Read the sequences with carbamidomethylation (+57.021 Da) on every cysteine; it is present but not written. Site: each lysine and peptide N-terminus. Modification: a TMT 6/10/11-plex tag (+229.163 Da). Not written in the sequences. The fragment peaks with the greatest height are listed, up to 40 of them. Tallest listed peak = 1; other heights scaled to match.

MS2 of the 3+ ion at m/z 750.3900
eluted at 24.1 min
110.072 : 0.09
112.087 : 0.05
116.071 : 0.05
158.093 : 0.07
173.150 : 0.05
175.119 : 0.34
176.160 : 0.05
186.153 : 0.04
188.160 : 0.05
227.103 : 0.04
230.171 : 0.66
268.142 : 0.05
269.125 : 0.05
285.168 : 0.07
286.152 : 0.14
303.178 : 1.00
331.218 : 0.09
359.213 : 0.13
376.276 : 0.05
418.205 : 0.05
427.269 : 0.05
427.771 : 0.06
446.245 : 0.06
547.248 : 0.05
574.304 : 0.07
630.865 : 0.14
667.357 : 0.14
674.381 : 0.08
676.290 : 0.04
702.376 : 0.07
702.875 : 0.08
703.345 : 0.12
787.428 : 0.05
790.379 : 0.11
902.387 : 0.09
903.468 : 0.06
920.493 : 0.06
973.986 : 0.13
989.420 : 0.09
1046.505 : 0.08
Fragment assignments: 112.087 is R-NH3 immonium | 158.093 is y1-NH3 | 175.119 is y1 | 227.103 is int(PE) | 230.171 is tag ion | 285.168 is y2-H2O | 286.152 is y2-NH3 | 303.178 is y2 | 331.218 is a1 | 359.213 is b1 | 418.205 is y3 | 446.245 is b2 | 547.248 is y4 | 574.304 is b3 | 630.865 is b7^2+ | 674.381 is b8^2+ | 676.290 is y5 | 703.345 is b4 | 787.428 is b10^2+ | 790.379 is b5 | 902.387 is y7 | 903.468 is b6 | 973.986 is b13^2+ | 989.420 is y8
Proposed sequence: ESQESLKSPEEEDQR (confidence 90%)
Chemical formula: C87[13C]8H155N23[15N]2O37
Calculated monoisotopic mass: 2248.1225 Da
Precursor mass error: +11.4 ppm
Explained intensity: 79%
Cleavages seen: 13 of 14
Source protein: Nestin (Nes, Q6P5H2)
Position in protein: 812-826
Protein's organism: Mus musculus

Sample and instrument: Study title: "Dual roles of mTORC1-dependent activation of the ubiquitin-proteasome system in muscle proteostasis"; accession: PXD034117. The sample originates from Mus musculus. Sample details: material: skeletal muscle. Proteolytic enzyme: trypsin. These spectra were measured on Q Exactive HF.